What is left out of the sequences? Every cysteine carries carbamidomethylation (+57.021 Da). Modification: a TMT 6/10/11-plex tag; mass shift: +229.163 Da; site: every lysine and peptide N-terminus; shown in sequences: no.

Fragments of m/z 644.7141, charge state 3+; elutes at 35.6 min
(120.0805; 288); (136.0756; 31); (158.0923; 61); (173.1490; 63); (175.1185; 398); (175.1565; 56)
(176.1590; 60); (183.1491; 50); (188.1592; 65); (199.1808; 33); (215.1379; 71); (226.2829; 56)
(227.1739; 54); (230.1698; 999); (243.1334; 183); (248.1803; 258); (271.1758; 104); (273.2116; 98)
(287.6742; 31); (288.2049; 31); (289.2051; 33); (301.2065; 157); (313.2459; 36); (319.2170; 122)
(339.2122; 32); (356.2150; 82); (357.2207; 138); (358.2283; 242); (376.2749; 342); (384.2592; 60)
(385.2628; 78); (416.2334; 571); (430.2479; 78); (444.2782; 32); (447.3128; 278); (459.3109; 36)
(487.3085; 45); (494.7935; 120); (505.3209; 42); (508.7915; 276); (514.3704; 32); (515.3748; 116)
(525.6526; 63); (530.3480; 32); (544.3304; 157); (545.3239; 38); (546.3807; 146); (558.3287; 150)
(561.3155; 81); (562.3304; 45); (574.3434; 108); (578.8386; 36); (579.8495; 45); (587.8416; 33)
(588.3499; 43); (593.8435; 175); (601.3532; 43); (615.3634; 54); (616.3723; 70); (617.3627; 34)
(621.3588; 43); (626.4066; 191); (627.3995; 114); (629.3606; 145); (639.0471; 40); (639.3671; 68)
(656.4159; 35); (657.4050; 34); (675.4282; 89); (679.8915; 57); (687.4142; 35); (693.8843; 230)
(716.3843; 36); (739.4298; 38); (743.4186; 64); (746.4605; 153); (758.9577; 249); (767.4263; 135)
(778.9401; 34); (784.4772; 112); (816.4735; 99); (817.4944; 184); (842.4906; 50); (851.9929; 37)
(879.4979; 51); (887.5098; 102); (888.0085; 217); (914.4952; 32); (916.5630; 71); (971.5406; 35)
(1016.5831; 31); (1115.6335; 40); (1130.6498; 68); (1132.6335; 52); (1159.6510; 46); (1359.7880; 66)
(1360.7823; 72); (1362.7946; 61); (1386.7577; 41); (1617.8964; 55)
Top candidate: ADKNEVAAEVAK (prob. 99%)
Calculated monoisotopic mass: 1931.1296 Da; Precursor mass error: -4.7 ppm; Protein: Methionine--tRNA ligase, cytoplasmic (MARS1, P56192); Position in protein: 864-875; Protein's organism: Homo sapiens; Residues the ladder does not order: N4-E5
Peak labels:
230.1698 cleaved tag
273.2116 a(1)
301.2065 b(1)
376.2749 y(1)
416.2334 b(2)
447.3128 y(2)
508.7915 b(5)++
546.3807 y(3)
558.3287 b(6)++
593.8435 b(7)++
601.3532 internal-KNE
629.3606 b(8)++
639.0471 prec-NH3+++
657.4050 y(4)-H2O
675.4282 y(4)
693.8843 b(9)++
743.4186 b(10)++
746.4605 y(5)
758.9577 y(10)++
778.9401 b(11)++
816.4735 y(11)++
817.4944 y(6)
916.5630 y(7)
1016.5831 b(5)
1115.6335 b(6)
1159.6510 y(9)
1386.7577 b(9)

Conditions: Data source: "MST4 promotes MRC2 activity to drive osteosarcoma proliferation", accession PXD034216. The material is from Homo sapiens. Conditions of this sample: strain: SaOS-2; material: osteosarcoma cells; tmt mix: MST4 overexpression and empty vector control, three replicates each. Digested with trypsin. Peptides were fragmented with HCD and the spectra were recorded on Orbitrap Fusion.